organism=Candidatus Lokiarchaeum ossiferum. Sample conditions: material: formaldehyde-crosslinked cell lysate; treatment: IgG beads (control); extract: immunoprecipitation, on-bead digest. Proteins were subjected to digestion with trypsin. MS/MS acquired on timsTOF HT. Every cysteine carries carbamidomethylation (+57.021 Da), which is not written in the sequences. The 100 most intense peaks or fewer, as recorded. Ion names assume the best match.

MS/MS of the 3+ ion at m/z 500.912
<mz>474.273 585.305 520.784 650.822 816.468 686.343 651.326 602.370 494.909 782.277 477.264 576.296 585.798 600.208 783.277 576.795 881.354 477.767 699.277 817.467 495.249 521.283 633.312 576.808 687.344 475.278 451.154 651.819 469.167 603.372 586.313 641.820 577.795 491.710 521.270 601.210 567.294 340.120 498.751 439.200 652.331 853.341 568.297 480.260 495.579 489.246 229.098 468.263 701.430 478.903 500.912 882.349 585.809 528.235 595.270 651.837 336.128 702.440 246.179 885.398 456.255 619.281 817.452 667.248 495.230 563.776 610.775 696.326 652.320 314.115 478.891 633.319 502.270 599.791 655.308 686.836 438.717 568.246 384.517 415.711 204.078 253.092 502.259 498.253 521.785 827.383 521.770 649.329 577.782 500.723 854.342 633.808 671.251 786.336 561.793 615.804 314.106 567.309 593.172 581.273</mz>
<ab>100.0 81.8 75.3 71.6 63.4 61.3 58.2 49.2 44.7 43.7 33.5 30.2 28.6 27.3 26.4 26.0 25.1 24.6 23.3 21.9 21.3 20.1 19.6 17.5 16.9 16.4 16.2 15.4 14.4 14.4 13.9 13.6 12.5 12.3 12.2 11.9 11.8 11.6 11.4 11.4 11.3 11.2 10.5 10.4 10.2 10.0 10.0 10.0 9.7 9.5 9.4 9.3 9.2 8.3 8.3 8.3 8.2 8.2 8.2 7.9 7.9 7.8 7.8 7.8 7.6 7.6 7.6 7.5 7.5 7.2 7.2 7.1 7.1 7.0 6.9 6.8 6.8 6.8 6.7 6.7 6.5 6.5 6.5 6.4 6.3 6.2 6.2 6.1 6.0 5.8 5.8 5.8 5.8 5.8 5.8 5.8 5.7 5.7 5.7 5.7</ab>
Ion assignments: y2 +VK 246.179, y4 +PM 474.273, y5 +K 602.370, y6 +V 701.430, y7 +D 816.468, y8++ +H 477.264, y9++ +S 520.784, y10++ +E 585.305, y11++ +M 650.822, y12++ +A 686.343, y8-H2O++ 468.263, y10-H2O++ 576.296, y11-H2O++ 641.820, b3-H2O 314.115, b6-H2O 667.248, b7-H2O 782.277, b8-H2O 881.354, b11-H2O++ 619.281, prec-H2O+++ 494.909, prec-NH3+++ 495.230, prec+++ 500.912, int. HD 253.092, int. ESHD 469.167, int. HDVK 480.260, y4 isotope 475.278, y8++ isotope 477.767, y9++ isotope 521.283, y9++ 2nd isotope 521.785, y10-H2O++ isotope 576.795, y10++ isotope 585.809, y5 isotope 603.372, y11++ isotope 651.326, y6 isotope 702.440, b7-H2O isotope 783.277, y7 isotope 817.467, b8-H2O isotope 882.349
ID: EAMESHDVKPMVK (99%)
Molecular formula: C63H105N17O21S2
Monoisotopic mass: 1499.7112 Da
Source protein: 3-ketoacyl-CoA thiolase (NEF87_002423, A0ABY6HRK5)
Precursor neutral mass: 1499.714 Da
Order not shown by the fragments: P10-M11, V12-K13